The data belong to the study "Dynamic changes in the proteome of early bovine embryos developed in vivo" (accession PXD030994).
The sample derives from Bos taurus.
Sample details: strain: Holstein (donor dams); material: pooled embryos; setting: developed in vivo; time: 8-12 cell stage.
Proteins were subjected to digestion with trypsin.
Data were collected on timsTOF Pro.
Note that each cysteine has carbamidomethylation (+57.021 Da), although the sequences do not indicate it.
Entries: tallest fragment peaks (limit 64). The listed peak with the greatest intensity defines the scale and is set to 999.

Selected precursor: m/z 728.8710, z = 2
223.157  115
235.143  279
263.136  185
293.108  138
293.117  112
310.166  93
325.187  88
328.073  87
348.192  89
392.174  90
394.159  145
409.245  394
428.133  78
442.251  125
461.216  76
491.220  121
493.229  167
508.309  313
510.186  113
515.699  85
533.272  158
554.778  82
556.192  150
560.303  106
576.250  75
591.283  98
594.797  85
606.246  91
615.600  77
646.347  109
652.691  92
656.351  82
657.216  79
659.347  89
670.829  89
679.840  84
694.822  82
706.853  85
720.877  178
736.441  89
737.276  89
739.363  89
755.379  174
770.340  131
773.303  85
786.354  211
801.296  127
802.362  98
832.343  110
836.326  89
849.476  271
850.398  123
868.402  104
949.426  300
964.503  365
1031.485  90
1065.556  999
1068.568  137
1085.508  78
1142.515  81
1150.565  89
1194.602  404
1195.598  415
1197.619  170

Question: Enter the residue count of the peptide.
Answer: Residues: 12.

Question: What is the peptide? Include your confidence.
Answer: VYETDNNIVVYK
Confidence: secure
Next best: none in contention

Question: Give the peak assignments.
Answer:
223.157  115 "?"
235.143  279 "a2"
263.136  185 "b2"
293.108  138 "?"
293.117  112 "?"
310.166  93 "?"
325.187  88 "?"
328.073  87 "?"
348.192  89 "?"
392.174  90 "b3"
394.159  145 "internal YET"
409.245  394 "y3"
428.133  78 "?"
442.251  125 "?"
461.216  76 "?"
491.220  121 "?"
493.229  167 "b4"
508.309  313 "y4"
510.186  113 "?"
515.699  85 "?"
533.272  158 "y9^2+"
554.778  82 "?"
556.192  150 "?"
560.303  106 "?"
576.250  75 "?"
591.283  98 "?"
594.797  85 "?"
606.246  91 "?"
615.600  77 "?"
646.347  109 "?"
652.691  92 "?"
656.351  82 "?"
657.216  79 "?"
659.347  89 "?"
670.829  89 "y11-NH3^2+"
679.840  84 "?"
694.822  82 "?"
706.853  85 "?"
720.877  178 "?"
736.441  89 "?"
737.276  89 "?"
739.363  89 "?"
755.379  174 "?"
770.340  131 "?"
773.303  85 "?"
786.354  211 "?"
801.296  127 "?"
802.362  98 "?"
832.343  110 "?"
836.326  89 "b7"
849.476  271 "y7"
850.398  123 "?"
868.402  104 "?"
949.426  300 "b8"
964.503  365 "y8"
1031.485  90 "b9-NH3"
1065.556  999 "y9"
1068.568  137 "?"
1085.508  78 "?"
1142.515  81 "?"
1150.565  89 "?"
1194.602  404 "y10"
1195.598  415 "y10 13C"
1197.619  170 "?"

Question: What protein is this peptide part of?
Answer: 6-pyruvoyl tetrahydrobiopterin synthase (A0A3Q1MA59), residues 132 to 143; it is shared, with other genes numbering 1.

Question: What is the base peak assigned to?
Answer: What appears at m/z 1065.556 is y9, namely the last 9 residues (TDNNIVVYK), charge 1+.